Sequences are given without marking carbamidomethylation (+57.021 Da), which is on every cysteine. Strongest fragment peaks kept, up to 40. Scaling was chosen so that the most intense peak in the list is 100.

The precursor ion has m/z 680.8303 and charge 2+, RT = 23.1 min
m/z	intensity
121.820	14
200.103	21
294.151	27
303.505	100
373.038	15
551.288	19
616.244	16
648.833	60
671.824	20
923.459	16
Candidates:
1. AQTHLTSAAADM[+15.9949]K [high]
Backbone bonds with an ion: 4 of 12 | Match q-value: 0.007 | Protein match: Sugar ABC transporter substrate-binding protein (chvE, A0ABT6TLF7) | Residues whose order the peaks leave open: A1-Q2, T3-H4, T6-D11, M12-K13
Fragment ions:
121.820	14	?
200.103	21	b2
294.151	27	y2
303.505	100	?
373.038	15	?
551.288	19	b5
616.244	16	?
648.833	60	p-CH4SO(2+)
671.824	20	p-H2O(2+)
923.459	16	y9

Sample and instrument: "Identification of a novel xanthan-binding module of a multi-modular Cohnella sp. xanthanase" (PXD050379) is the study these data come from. The biological source of the sample is Cohnella sp. Experimental condition: strain: 56 VKM B-36720; genome: JAZDQE000000000; material: culture supernatant (secretome); extract: in-gel tryptic digest. Digestion of the proteins employed trypsin. These are HCD spectra acquired on Q Exactive HF.